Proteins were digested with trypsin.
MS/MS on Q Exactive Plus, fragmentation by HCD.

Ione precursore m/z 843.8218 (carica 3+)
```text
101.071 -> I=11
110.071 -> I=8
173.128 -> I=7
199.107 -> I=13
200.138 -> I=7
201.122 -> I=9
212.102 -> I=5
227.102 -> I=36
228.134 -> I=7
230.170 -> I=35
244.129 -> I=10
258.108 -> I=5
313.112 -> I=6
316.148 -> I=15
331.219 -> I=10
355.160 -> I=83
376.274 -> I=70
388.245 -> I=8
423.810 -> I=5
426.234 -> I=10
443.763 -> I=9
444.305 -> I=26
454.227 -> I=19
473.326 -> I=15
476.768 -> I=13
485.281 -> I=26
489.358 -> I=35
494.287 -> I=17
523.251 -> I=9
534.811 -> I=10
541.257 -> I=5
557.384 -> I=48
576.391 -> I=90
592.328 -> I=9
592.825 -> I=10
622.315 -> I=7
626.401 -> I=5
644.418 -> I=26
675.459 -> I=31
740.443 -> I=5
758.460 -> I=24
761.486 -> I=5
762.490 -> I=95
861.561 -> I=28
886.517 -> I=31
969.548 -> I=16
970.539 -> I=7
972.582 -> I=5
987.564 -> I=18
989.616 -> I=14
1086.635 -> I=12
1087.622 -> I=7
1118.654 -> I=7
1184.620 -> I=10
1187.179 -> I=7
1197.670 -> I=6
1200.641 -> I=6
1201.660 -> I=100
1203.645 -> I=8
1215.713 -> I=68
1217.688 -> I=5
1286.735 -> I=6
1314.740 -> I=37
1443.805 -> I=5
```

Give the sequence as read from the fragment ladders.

The neutral mass calculated from the precursor m/z 843.8218 and charge 3+ is 2528.444 Da.

y ions read from the C-terminal end; the starting point is water plus a proton (19.018):
y1 376.274: +357.256 = K(+229.16)
y2 489.358: +113.084 = L/I
y3 576.391: +87.033 = S
y4 675.459: +99.068 = V
y5 762.490: +87.031 = S
y6 861.561: +99.071 = V
y7 989.616: +128.055 = Q
y8 1118.654: +129.038 = E
y9 1215.713: +97.059 = P
Taking the last y ion from MH+ leaves 1313.74 = a gap that this step does not resolve

Start at 1.007 (a proton) and follow the b series from the N-terminus:
b1 331.219: +330.212 = T with the terminal +229.16
b2 444.305: +113.086 = L/I
b3 557.384: +113.079 = L/I
b4 644.418: +87.034 = S
b5 758.460: +114.042 = N
b6 886.517: +128.057 = Q
b7 987.564: +101.047 = T
b8 1086.635: +99.071 = V
b9 1201.660: +115.025 = D
b10 1314.740: +113.080 = L/I

Peptide matched to the spectrum: (+229.16)-TILSNQTVDIPEQVSVSLK(+229.16), computed mass 2528.447 Da. Note that the steps do not separate L from I.

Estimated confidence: firm, 99%
Annotation: 376.274 = y1, 489.358 = y2, 576.391 = y3, 675.459 = y4, 762.490 = y5, 861.561 = y6, 989.616 = y7, 1118.654 = y8, 1215.713 = y9, 331.219 = b1, 444.305 = b2, 557.384 = b3, 644.418 = b4, 758.460 = b5, 886.517 = b6, 987.564 = b7, 1086.635 = b8, 1201.660 = b9, 1314.740 = b10, 972.582 = y7-NH3, 626.401 = b4-H2O, 740.443 = b5-H2O, 969.548 = b7-H2O, 970.539 = b7-NH3, 173.128 = internal LS-CO, 199.107 = internal PE-CO, 200.138 = internal QV-CO, 201.122 = internal LS, 227.102 = internal PE, 228.134 = internal QV, 258.108 = internal EQ, 316.148 = internal TVD, 355.160 = internal PEQ, 454.227 = internal PEQV, 541.257 = internal PEQVS, 101.071 = imm. Q, 230.170 = intact tag